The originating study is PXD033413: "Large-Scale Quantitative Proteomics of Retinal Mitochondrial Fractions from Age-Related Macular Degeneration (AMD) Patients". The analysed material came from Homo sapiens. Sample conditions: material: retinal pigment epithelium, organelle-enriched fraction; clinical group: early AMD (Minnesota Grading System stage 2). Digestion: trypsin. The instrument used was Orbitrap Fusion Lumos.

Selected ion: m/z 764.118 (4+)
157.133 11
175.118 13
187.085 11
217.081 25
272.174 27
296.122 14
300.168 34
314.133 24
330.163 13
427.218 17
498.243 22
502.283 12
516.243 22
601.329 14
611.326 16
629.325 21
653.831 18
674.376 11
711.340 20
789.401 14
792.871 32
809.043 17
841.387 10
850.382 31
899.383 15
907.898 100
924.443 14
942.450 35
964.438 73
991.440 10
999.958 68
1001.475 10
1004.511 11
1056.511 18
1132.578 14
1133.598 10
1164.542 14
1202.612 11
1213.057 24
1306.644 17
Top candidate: LWSEIPSEIAIDDYDSSGASKDEIKER
Confidence: very high, 99%
Chemical formula: C132H205N33O50; Bonds covered: 16 of 26; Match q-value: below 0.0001; From protein: Inositol 1,4,5-trisphosphate-gated calcium channel ITPR1 (ITPR1, Q14643); Residues: 807-833; Protein's organism: Homo sapiens; Residues the ladder does not order: L1-W2, S3-E4, S7-E8, G18-K21, E23-E26
Annotated peaks:
175.118  y1
217.081  internal-SE
272.174  a2
296.122  internal-PSE-H2O
300.168  b2
314.133  internal-PSE
330.163  internal-SEI
427.218  internal-SEIP
516.243  b4
601.329  a5
629.325  b5
653.831  y12^2
674.376  y5
711.340  y13^2
789.401  y6
792.871  y14^2
809.043  y22^3
841.387  y15-H2O^2
850.382  y15^2
899.383  y16-NH3^2
907.898  y16^2
924.443  b8-H2O
942.450  b8
964.438  y17^2
991.440  y18-NH3^2
999.958  y18^2
1056.511  y19^2
1132.578  y10
1164.542  y21^2
1213.057  y22^2
1306.644  y12